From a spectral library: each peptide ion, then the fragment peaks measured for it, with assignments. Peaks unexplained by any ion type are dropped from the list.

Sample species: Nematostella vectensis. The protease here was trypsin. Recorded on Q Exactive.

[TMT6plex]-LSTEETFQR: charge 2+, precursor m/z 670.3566
230.169/10000 (cleaved tag)
175.118/7814 (y(1))
120.081/5529 (immonium F)
997.454/5185 (y(8))
789.416/4514 (b(5))
890.463/4364 (b(6))
343.253/3450 (b(1))
551.292/3045 (y(4))
660.374/2984 (b(4))
315.258/2577 (a(1))
286.150/2019 (y(2)-17)
872.450/1660 (b(6)-18)
680.334/1653 (y(5))
158.092/1534 (y(1)-17)
430.285/1508 (b(2))
101.071/1417 (immonium Q)
1037.532/1224 (b(7))
112.087/1138 (immonium R-17)
910.422/1120 (y(7))
1165.582/1101 (b(8))
761.421/1036 (a(5))
303.176/934 (y(2))
809.375/902 (y(6))
1009.542/848 (a(7))
102.055/813 (immonium E)
1019.516/799 (b(7)-18)
632.379/733 (a(4))
531.332/690 (b(3))
276.133/690 (int(FQ))
433.217/672 (y(3)-17)
862.465/532 (a(6))
450.245/484 (y(3))
513.324/471 (b(3)-18)
Assignment confidence: 99%

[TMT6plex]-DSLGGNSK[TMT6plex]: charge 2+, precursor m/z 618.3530
230.169/10000 (cleaved tag)
345.196/3930 (b(1))
691.390/3540 (y(5))
891.505/3285 (y(7))
432.227/2649 (b(2))
376.274/2280 (y(1))
545.311/1538 (b(3))
463.306/1462 (y(2))
773.395/1415 (b(6))
517.316/1355 (a(3))
804.473/1276 (y(6))
634.369/1197 (y(4))
602.332/1073 (b(4))
404.233/1058 (a(2))
659.352/761 (b(5))
577.350/735 (y(3))
860.425/668 (b(7))
832.435/446 (a(7))
745.402/411 (a(6))
527.300/285 (b(3)-18)
560.322/224 (y(3)-17)
414.216/201 (b(2)-18)
842.419/197 (b(7)-18)
Assignment confidence: 99%

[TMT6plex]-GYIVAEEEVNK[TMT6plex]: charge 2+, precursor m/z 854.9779
230.169/10000 (cleaved tag)
563.337/4104 (b(3))
450.253/3850 (b(2))
662.405/3091 (b(4))
376.274/3059 (y(1))
1047.547/2717 (y(7))
490.317/2333 (y(2))
1146.616/2133 (y(8))
1120.568/2080 (b(8))
422.258/1808 (a(2))
589.385/1787 (y(3))
733.441/1576 (b(5))
287.190/1542 (b(1))
862.484/1439 (b(6))
535.342/1382 (a(3))
991.528/1318 (b(7))
976.512/1244 (y(6))
1219.639/1058 (b(9))
718.427/1023 (y(4))
1259.698/829 (y(9))
1333.677/723 (b(10))
136.075/602 (immonium Y)
Assignment confidence: 99%

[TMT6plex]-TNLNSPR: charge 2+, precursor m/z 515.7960
255.144/10000 (y(2)-17)
672.384/8799 (b(4))
230.169/6237 (cleaved tag)
759.417/6076 (b(5))
175.118/5392 (y(1))
445.259/5057 (b(2))
558.343/4920 (b(3))
272.171/3068 (y(2))
731.424/2953 (a(5))
112.087/2785 (immonium R-17)
158.092/2681 (y(1)-17)
331.216/2292 (b(1))
700.370/2232 (y(6))
741.406/2215 (b(5)-18)
342.176/2039 (y(3)-17)
530.348/1577 (a(3))
303.222/1355 (a(1))
644.393/1242 (a(4))
359.202/1154 (y(3))
473.245/1076 (y(4))
586.329/1050 (y(5))
456.219/798 (y(4)-17)
683.341/739 (y(6)-17)
Assignment confidence: 99%